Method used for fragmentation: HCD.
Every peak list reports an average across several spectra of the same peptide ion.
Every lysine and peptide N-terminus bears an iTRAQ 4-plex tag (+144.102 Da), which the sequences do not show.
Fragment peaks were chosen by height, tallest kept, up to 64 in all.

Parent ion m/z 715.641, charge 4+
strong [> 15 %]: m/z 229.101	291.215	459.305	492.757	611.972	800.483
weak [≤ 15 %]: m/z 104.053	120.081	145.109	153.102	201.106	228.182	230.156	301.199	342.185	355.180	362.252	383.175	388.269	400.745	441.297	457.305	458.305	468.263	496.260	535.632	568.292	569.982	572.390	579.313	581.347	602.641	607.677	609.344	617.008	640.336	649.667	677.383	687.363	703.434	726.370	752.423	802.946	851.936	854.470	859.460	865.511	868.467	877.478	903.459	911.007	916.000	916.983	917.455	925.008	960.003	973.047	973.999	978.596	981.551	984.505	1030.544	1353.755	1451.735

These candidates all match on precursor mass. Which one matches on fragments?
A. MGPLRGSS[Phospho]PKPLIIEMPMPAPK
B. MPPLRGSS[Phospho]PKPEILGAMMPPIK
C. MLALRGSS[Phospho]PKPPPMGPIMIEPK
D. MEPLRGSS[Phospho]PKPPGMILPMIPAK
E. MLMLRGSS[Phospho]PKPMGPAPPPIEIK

D, which is MEPLRGSS[Phospho]PKPPGMILPMIPAK.

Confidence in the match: probable, 90%
Lower-ranked matches: MEPLRGS[Phospho]SPKPPGMILPMIPAK [unlikely, 10%]
Fragment ions (top candidate): 104.053: immonium M | 145.109: tag ion | 201.106: internal PM-CO | 229.101: internal PM | 230.156: y(3)++ | 291.215: y(1) | 342.185: internal LPM | 362.252: y(2) | 383.175: internal PPGM | 400.745: y(6)++ | 441.297: y(3)-H2O | 459.305: y(3) | 492.757: b(8)-H3PO4++ | 496.260: internal PPGMI | 568.292: b(13)+++ | 572.390: y(4) | 609.344: internal PPGMIL | 611.972: b(14)+++ | 649.667: b(15)+++ | 677.383: b(10)-H3PO4++ | 687.363: b(16)+++ | 703.434: y(5) | 726.370: b(10)++ | 752.423: internal PKPPGM | 800.483: y(6) | 802.946: b(13)-H3PO4++ | 851.936: b(13)++ | 868.467: b(14)-H3PO4++ | 917.455: b(14)++ | 925.008: b(15)-H3PO4++ | 973.047: y(15)++ | 973.999: b(15)++ | 981.551: b(16)-H3PO4++ | 984.505: b(8)-H3PO4 | 1030.544: b(16)++ | 1353.755: b(10)-H3PO4 | 1451.735: b(10)